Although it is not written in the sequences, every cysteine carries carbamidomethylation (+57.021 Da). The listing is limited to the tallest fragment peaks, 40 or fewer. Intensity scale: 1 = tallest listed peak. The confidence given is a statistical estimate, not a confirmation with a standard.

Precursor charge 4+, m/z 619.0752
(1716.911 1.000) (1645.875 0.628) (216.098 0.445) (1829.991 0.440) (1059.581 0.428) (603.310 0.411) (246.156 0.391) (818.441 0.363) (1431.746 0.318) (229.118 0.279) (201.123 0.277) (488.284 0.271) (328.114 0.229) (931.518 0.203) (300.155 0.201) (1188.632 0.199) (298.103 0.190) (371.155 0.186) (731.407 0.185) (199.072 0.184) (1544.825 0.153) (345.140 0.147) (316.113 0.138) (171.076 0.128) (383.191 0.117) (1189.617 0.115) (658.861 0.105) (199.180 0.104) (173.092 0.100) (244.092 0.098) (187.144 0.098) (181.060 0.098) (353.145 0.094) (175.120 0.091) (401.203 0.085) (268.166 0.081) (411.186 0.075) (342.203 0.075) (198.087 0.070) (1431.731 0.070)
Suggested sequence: TNEADLLATIDKEGALSKDLEAR, probability 99%
PTMs: none
Formula: C104H177N29O40
Theoretical neutral mass: 2472.2708 Da
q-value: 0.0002
Source protein: ATP synthase subunit alpha (BJF96_g10129, A0A2J8E1K6)
Residues: 517-539
Stretches of unproven order: T1-N2, A4-L6, G14-A15, L20-E21
Assignments:
(1716.911 1.000) [y16] (1645.875 0.628) [y15] (216.098 0.445) [b2] (1829.991 0.440) [y17] (1059.581 0.428) [y10] (603.310 0.411) [y5] (246.156 0.391) [y2] (818.441 0.363) [y7] (1431.746 0.318) [y13] (229.118 0.279) [internal-DL] (201.123 0.277) [internal-LS] (488.284 0.271) [y4] (328.114 0.229) [b3-NH3] (931.518 0.203) [y8] (300.155 0.201) [internal-ADL] (1188.632 0.199) [y11] (298.103 0.190) [internal-EAD-H2O] (371.155 0.186) [?] (731.407 0.185) [y6] (199.072 0.184) [b2-NH3] (1544.825 0.153) [y14] (345.140 0.147) [b3] (316.113 0.138) [internal-EAD] (171.076 0.128) [?] (383.191 0.117) [?] (1189.617 0.115) [?] (658.861 0.105) [y12²⁺] (199.180 0.104) [?] (173.092 0.100) [internal-AT] (244.092 0.098) [internal-NE] (187.144 0.098) [?] (181.060 0.098) [?] (353.145 0.094) [?] (175.120 0.091) [y1] (401.203 0.085) [y7-NH3²⁺] (268.166 0.081) [?] (411.186 0.075) [?] (342.203 0.075) [internal-DLL] (198.087 0.070) [b2-H2O] (1431.731 0.070) [?]

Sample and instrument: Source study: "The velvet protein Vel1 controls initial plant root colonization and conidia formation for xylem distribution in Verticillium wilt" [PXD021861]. In terms of species, the sample is from Verticillium dahliae JR2. Protein digestion was performed with trypsin. Instrument: Q Exactive HF. Processing: isotope clusters collapsed and converted to charge 1; other peaks left as measured.